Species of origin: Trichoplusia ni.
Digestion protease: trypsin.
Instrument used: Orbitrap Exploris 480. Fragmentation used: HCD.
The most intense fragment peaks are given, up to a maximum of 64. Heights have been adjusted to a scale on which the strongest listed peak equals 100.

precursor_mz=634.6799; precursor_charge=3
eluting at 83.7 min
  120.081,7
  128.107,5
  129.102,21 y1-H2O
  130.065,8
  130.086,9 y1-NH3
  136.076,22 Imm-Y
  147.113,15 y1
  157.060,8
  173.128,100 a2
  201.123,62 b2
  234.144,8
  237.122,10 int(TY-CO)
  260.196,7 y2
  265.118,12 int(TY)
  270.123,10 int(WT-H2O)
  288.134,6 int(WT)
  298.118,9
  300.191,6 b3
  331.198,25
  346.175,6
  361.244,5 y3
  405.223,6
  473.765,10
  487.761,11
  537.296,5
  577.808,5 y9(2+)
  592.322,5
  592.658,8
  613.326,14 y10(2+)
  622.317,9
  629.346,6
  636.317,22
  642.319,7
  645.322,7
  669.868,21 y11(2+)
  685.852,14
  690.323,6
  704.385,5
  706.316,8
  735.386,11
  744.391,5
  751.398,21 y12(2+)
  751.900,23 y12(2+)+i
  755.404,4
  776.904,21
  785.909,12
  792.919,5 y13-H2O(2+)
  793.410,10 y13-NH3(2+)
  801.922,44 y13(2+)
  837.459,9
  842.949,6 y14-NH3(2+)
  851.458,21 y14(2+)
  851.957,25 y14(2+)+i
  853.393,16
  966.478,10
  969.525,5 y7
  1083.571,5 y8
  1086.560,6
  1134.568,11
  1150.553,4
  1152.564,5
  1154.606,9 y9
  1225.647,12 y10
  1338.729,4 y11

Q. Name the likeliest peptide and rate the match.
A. SLVTYLAANHREWTLK, probability 0.99

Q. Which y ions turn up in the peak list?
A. y1, y2, y3, y7, y8, y9, y10, y11, y12, y13 and y14.

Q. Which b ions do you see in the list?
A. b2 and b3.

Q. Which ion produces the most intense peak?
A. Assignment for m/z 173.128: a2, i.e. the first 2 residues (SL), charge 1+, minus CO.